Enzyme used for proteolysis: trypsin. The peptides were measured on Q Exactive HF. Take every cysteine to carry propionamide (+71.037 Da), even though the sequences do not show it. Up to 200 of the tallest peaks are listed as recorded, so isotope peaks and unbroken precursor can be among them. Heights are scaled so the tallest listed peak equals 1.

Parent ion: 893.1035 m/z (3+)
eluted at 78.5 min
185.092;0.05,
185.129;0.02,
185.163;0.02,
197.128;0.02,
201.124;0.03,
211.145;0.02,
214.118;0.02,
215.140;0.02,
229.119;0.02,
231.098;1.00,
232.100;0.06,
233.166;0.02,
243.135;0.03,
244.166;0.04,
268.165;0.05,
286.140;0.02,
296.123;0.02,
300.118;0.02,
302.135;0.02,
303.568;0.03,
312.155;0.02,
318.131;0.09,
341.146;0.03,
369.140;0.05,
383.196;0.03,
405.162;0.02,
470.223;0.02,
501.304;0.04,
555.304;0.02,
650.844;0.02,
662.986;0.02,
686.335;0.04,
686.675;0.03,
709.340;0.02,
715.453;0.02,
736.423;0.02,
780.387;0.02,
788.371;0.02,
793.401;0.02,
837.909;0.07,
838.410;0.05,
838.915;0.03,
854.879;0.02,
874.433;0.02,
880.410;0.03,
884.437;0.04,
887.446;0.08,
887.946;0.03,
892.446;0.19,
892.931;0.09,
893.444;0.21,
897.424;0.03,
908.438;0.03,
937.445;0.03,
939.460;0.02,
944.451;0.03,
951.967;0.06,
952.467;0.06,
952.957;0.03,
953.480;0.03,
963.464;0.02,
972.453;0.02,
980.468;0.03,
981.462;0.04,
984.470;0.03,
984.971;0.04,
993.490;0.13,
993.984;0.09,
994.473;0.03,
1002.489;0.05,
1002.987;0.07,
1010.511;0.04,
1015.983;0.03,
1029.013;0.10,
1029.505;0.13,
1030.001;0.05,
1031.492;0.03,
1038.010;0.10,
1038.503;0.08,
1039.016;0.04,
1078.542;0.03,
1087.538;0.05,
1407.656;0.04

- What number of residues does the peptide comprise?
  The peptide has 26 residues.

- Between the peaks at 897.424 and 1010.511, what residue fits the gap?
  The peaks are 113.087 apart, matching leucine or isoleucine (L/I) with residue mass 113.084.

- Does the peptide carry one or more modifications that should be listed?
  No, there is none to report.

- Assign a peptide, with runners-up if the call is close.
  - IGPSEVENALMEHPAVVETAVVSSPD, confident, 99%

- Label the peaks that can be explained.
  185.09 int(PS), 185.13 int(AL), 201.12 int(EV-CO), 229.12 int(EV), 231.10 y2, 232.10 y2 13C, 268.17 b3, 300.12 y3-H2O, 302.14 int(ETA), 318.13 y3, 405.16 y4, 788.37 b15 2+, 837.91 b16 2+, 838.41 b16 2+ 13C, 838.92 b16 2+ 13C2, 880.41 b9-NH3, 887.45 b17 2+, 887.95 b17 2+ 13C, 897.42 b9, 951.97 b18 2+, 952.47 b18 2+ 13C, 993.49 b10-NH3, 1002.49 b19 2+, 1002.99 b19 2+ 13C, 1010.51 b10, 1029.01 b20-H2O 2+, 1029.51 b20-H2O 2+ 13C, 1030.00 b20-H2O 2+ 13C2, 1038.01 b20 2+, 1038.50 b20 2+ 13C, 1078.54 b21-H2O 2+, 1087.54 b21 2+, 1407.66 b13

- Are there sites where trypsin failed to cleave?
  Zero.

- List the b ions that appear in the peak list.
  b3, b9, b10, b13, b15, b16, b17, b18, b19, b20 and b21.

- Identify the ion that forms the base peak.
  For m/z 231.098, the assignment is y2: the last 2 residues (PD), charge 1+.